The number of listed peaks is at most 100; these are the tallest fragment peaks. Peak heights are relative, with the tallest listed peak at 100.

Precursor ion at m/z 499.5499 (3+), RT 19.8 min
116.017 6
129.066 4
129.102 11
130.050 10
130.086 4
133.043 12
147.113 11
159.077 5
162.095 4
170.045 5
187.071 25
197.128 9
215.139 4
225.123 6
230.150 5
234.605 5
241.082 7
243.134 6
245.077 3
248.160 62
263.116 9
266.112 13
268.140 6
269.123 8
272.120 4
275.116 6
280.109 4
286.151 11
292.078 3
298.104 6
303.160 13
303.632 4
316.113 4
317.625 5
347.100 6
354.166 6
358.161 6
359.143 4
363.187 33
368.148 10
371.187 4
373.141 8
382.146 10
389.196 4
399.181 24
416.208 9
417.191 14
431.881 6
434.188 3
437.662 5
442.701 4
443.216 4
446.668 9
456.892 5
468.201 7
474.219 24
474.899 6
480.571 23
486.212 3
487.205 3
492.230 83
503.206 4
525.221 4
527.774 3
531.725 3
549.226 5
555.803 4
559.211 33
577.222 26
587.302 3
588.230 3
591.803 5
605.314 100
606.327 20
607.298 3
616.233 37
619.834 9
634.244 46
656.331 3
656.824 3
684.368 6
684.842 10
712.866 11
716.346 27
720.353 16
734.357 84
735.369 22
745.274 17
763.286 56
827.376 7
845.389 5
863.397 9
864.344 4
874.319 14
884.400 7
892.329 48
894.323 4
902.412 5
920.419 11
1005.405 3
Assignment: ERMC[Carbamidomethyl]GEELEDTK
Est. probability: 99%
Mods: carbamidomethylation on C4; Theoretical neutral mass: 1495.6283 Da; Share of listed intensity explained: 75%; Order not fixed by the main ion series: E1-R2
Peak annotations:
129.102 y1-H2O
130.086 y1-NH3
133.043 imm C(cam)
147.113 y1
159.077 internal GE-CO
187.071 internal GE
215.139 internal EL-CO
225.123 internal EL-H2O
230.150 y2-H2O
243.134 internal EL
245.077 internal ED
248.160 y2
268.140 b2-H2O
269.123 b2-NH3
280.109 b4-H2O^2+
286.151 b2
292.078 internal MC[Carbamidomethyl]
298.104 internal GEE-H2O
303.160 y5^2+
316.113 internal GEE
317.625 b5^2+
347.100 internal C[Carbamidomethyl]GE
358.161 internal LED
363.187 y3
373.141 b6-H2O^2+
382.146 b6^2+
389.196 a3
399.181 b3-H2O
417.191 b3
437.662 b7-H2O^2+
446.668 b7^2+
474.219 y4-H2O
487.205 internal ELED
492.230 y4
503.206 b8^2+
531.725 y9-H2O^2+
549.226 a4
559.211 b4-H2O
577.222 b4
587.302 y5-H2O
605.314 y5
616.233 b5-H2O
634.244 b5
716.346 y6-H2O
734.357 y6
745.274 b6-H2O
763.286 b6
845.389 y7-H2O
863.397 y7
874.319 b7-H2O
892.329 b7
902.412 y8-H2O
920.419 y8
1005.405 b8

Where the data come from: Recorded for this sample: run type: standard. For these spectra the fragmentation method was HCD. Material: synthetic peptides.